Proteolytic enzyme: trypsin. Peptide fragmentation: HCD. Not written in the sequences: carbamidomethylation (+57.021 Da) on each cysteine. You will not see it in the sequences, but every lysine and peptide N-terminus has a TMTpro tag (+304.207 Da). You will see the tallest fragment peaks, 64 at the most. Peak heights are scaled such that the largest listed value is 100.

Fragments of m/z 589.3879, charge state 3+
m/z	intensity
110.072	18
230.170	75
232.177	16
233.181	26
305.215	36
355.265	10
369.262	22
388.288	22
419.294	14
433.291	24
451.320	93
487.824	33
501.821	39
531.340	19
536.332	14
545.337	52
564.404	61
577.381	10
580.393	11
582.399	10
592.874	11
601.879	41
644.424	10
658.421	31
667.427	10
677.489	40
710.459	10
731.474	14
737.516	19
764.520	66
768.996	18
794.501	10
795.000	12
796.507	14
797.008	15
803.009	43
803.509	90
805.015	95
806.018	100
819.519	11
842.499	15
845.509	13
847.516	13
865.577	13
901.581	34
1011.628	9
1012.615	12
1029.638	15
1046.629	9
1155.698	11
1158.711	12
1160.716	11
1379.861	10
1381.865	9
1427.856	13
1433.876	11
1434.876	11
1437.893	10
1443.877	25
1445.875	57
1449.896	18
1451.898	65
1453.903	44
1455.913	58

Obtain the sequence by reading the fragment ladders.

The neutral mass calculated from the precursor m/z 589.3879 and charge 3+ is 1765.142 Da.

y ladder, starting at 19.018 for water plus a proton, read from the C-terminus:
y1 451.320: +432.302 = K(+304.21)
y2 564.404: +113.084 = L/I
y3 677.489: +113.085 = L/I
y4 764.520: +87.031 = S
y5 901.581: +137.061 = H
y6 1029.638: +128.057 = Q
Whole peptide (MH+) minus the last y ion: 736.51 = K(+304.21) with the terminal +304.21

b fragments, read from the N-terminus, starting with one proton (1.007):
b1 737.516: +736.509 = K(+304.21) with the terminal +304.21
b2 865.577: +128.061 = Q

The matching sequence is KQHSLLK, which has a calculated mass of 1765.140 Da. The masses do not tell L from I, so that choice is not read from the ladders.

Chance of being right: 99%
Labelled peaks: 110.072 = imm H, 305.215 = intact tag, 369.262 = b1²⁺, 433.291 = b2²⁺, 451.320 = y1, 501.821 = b3²⁺, 536.332 = b4-H2O²⁺, 545.337 = b4²⁺, 564.404 = y2, 592.874 = b5-H2O²⁺, 601.879 = b5²⁺, 658.421 = b6²⁺, 677.489 = y3, 737.516 = b1, 764.520 = y4, 865.577 = b2, 901.581 = y5, 1011.628 = y6-H2O, 1012.615 = y6-NH3, 1029.638 = y6